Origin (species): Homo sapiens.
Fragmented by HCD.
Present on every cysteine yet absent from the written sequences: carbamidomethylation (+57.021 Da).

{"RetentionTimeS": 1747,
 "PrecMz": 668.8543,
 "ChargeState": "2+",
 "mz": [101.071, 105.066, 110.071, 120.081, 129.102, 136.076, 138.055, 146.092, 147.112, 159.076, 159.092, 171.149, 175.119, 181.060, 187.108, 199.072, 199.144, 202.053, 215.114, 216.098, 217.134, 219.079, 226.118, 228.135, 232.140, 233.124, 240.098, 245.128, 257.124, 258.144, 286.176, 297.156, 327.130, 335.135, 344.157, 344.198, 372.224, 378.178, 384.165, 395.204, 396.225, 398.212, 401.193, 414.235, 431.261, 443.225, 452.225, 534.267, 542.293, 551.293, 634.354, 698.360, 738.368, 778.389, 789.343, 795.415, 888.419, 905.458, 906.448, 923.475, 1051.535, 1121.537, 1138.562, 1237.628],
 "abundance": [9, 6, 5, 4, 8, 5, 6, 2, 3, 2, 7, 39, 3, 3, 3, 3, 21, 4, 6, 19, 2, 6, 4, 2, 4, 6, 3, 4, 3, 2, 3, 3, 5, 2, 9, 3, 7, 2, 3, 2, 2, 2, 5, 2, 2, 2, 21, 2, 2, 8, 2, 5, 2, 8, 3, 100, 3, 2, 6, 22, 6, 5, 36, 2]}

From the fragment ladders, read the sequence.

Precursor m/z 668.8543, charge 2+, neutral mass 1335.694 Da.

y ladder from the C-terminus, baseline water + proton = 19.018:
y2 232.140: +213.122 = a gap consistent with G + R, or N + V
y3 395.204: +163.064 = Y
y4 452.225: +57.021 = G
y5 551.293: +99.068 = V
y6 698.360: +147.067 = F
y7 795.415: +97.055 = P
y8 923.475: +128.060 = Q
y9 1051.535: +128.060 = Q
y10 1138.562: +87.027 = S
y11 1237.628: +99.066 = V
Difference between MH+ and the last y ion: 99.07 = V

For the b series, read from the N-terminus and start from a proton (1.007):
b2 199.144: +198.137 = possibly V + V
b3 286.176: +87.032 = S
b4 414.235: +128.059 = Q
b5 542.293: +128.058 = Q

That gives VVSQQPFVGY[gap 213.122]; these steps do not settle the rest.

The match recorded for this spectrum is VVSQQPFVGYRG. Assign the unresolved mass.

Gap 213.122 -> RG (213.123)
Peptide mass: 1335.694 Da (calculated).

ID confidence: 99%
Peak annotations:
| m/z | ion |
|---|---|
| 101.071 | immonium Q |
| 120.081 | immonium F |
| 136.076 | immonium Y |
| 171.149 | a2 |
| 187.108 | internal-VS |
| 199.144 | b2 |
| 215.114 | y2-NH3 |
| 216.098 | internal-SQ |
| 217.134 | internal-PF-CO |
| 226.118 | internal-QP |
| 232.140 | y2 |
| 245.128 | internal-PF |
| 257.124 | internal-QQ |
| 286.176 | b3 |
| 344.157 | internal-SQQ |
| 344.198 | internal-PFV |
| 378.178 | y3-NH3 |
| 395.204 | y3 |
| 396.225 | b4-H2O |
| 398.212 | y7²⁺ |
| 414.235 | b4 |
| 443.225 | internal-VSQQ |
| 452.225 | y4 |
| 534.267 | y5-NH3 |
| 542.293 | b5 |
| 551.293 | y5 |
| 698.360 | y6 |
| 778.389 | y7-NH3 |
| 795.415 | y7 |
| 906.448 | y8-NH3 |
| 923.475 | y8 |
| 1051.535 | y9 |
| 1121.537 | y10-NH3 |
| 1138.562 | y10 |
| 1237.628 | y11 |